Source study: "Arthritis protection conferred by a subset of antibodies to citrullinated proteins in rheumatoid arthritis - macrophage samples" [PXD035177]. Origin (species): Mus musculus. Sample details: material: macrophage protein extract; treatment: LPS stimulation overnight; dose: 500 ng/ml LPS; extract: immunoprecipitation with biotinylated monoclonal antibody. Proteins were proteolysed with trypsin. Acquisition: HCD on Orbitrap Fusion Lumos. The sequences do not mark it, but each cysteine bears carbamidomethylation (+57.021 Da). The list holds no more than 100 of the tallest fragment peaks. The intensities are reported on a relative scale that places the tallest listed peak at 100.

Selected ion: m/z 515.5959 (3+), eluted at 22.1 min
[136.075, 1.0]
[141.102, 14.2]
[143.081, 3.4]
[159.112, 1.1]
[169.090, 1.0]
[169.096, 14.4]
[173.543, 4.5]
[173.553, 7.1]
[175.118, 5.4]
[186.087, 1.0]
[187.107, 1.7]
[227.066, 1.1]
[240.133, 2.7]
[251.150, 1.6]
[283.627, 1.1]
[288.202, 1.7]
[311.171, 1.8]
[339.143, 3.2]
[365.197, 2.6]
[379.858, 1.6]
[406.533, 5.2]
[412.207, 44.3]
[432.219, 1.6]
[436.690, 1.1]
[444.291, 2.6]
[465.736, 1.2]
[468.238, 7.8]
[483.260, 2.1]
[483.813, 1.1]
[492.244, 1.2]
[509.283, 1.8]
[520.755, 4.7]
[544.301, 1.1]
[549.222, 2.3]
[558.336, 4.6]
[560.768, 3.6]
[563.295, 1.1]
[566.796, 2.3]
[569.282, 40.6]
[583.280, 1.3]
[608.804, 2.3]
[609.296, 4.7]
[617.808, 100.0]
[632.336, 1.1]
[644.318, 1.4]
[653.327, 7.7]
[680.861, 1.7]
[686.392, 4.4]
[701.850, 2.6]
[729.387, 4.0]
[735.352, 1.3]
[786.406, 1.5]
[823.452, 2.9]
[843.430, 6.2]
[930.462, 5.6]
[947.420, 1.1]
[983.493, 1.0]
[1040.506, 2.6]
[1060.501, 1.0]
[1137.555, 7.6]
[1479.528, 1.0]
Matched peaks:
- y1 +R, 175.118
- y2 +I, 288.202
- y4 +GV, 444.291
- y5 +N, 558.336
- y6 +Q, 686.392
- y7 +H, 823.452
- y8 2+ +C, 492.244
- y9 +G, 1040.506
- y9 2+, 520.755
- y10 +P, 1137.555
- y10 2+, 569.282
- y11 2+ +P, 617.808
- y12 2+ +A, 653.327
- y13 2+ +P, 701.850
- y13 3+, 468.238
- b2 +AA, 143.081
- b3 +P, 240.133
- b4 +A, 311.171
- y10-NH3 2+, 560.768
- y11-NH3 2+, 609.296
- internal AP-CO, 141.102
- internal AP, 169.096
- internal PPGCH, 549.222
Assignment: AAPAPPGCHQNGVIR (99%)
Chemical formula: C65H105N23O19S | Error: -1.2 ppm | Cleavages seen: 12 of 14 | From protein: Unconventional myosin-Ie (Myo1e, E9Q634) | Residues: 953-967 | Order not fixed by the main ion series: G12-V13